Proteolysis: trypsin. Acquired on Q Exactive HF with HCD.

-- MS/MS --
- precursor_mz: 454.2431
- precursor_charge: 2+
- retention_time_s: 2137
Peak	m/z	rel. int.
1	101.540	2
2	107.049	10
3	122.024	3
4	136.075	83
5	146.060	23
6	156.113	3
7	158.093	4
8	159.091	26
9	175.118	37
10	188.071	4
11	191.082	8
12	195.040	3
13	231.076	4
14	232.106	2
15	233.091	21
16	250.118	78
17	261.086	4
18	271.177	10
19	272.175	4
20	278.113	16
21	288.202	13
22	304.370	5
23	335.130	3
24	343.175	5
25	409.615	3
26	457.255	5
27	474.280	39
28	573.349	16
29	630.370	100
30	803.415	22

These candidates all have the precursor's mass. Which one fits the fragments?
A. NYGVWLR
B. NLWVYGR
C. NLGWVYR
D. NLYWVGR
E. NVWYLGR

NYGVWLR (A).

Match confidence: 99%
Fragment matches:
136.075 imm Y
158.093 y1-NH3
159.091 imm W
175.118 y1
250.118 a2
261.086 b2-NH3
271.177 y2-NH3
278.113 b2
288.202 y2
335.130 b3
343.175 GVW internal
457.255 y3-NH3
474.280 y3
573.349 y4
630.370 y5